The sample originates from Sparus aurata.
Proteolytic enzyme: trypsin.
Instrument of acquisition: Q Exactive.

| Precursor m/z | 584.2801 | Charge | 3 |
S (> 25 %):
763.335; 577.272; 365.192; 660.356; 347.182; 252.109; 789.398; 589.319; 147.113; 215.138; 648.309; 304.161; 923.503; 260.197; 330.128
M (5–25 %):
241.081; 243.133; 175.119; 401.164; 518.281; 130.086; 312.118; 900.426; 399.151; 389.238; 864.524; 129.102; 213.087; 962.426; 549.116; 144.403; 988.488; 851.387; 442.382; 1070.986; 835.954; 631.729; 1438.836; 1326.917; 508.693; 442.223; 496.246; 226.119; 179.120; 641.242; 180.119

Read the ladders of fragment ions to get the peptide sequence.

The 3+ precursor ion, m/z 584.2801, has neutral mass 1749.818 Da.

The y ions, taken from the C-terminus, build up from water plus a proton (19.018):
y1 147.113: +128.095 = K
y2 260.197: +113.084 = L/I
y3 389.238: +129.041 = E
y4 518.281: +129.043 = E
y5 589.319: +71.038 = A
y6 660.356: +71.037 = A
y7 789.398: +129.042 = E
y9 988.488: +199.090 = a gap, perhaps A + Q
Interval from the last y ion to the full peptide (MH+): 762.34 = a gap (residues unknown)

The b-ion series, read from the N-terminus, with a start of 1.007 (one proton):
b2 252.109: +251.102 = a gap, perhaps H + N
b3 365.192: +113.083 = L/I
b5 577.272: +212.080 = a gap, perhaps D + P
b6 648.309: +71.037 = A
b7 763.335: +115.026 = D
b9 962.426: +199.091 = a gap, perhaps A + Q

The steps fix [251.102]L[212.080]AD[199.091]EAAEELK, where a mass stands for residues that they leave open. L stands for leucine or isoleucine, which have the same mass.

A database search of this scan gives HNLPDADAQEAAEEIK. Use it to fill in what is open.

The gap of 251.102 is HN, calculated 251.102.
The gap of 212.080 is PD, calculated 212.080.
The gap of 199.091 is AQ, calculated 199.096.
Total: 1749.817 Da calculated, 1749.818 Da from the precursor.

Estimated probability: 99%
Marked peaks:
- y1-H2O, 129.102
- y1-NH3, 130.086
- y1, 147.113
- internal-PD, 213.087
- internal-EI-CO, 215.138
- internal-EI, 243.133
- b2, 252.109
- y2, 260.197
- internal-AEE-H2O, 312.118
- internal-AEE, 330.128
- b3-H2O, 347.182
- b3, 365.192
- y3, 389.238
- internal-PDAD, 399.151
- internal-EAAE, 401.164
- y4, 518.281
- b5, 577.272
- y5, 589.319
- b6, 648.309
- y6, 660.356
- b7, 763.335
- y7, 789.398
- y8-NH3, 900.426
- b9, 962.426
- y9, 988.488